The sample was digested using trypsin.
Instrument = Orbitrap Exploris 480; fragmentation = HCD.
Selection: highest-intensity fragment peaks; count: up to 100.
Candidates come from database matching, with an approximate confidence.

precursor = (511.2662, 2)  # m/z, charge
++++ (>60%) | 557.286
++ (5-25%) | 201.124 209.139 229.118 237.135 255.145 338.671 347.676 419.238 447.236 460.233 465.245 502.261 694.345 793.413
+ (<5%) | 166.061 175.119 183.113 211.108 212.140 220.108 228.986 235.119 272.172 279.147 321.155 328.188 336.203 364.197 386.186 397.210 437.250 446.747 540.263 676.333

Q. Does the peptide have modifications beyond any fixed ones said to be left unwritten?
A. None to report.

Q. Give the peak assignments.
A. 175.119 y1, 272.172 y2, 460.233 y4, 557.286 y5, 279.147 y5^2, 694.345 y6, 347.676 y6^2, 793.413 y7, 397.210 y7^2, 446.747 y8^2, 229.118 b2, 328.188 b3, 465.245 b4, 255.145 y2-NH3, 386.186 y3-NH3, 540.263 y5-NH3, 211.108 b2-H2O, 447.236 b4-H2O, 201.124 a2, 437.250 a4, 502.261 prec-H2O^2, 209.139 int(VH-CO), 235.119 int(HP), 237.135 int(VH), 336.203 int(VVH)

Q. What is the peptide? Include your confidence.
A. EVVHPGMPR
Match probability: 0.99

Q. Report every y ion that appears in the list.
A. y1, y2, y4, y5, y6, y7 and y8.

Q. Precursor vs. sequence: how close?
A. Theory gives m/z 511.2660; the error is then +0.4 ppm.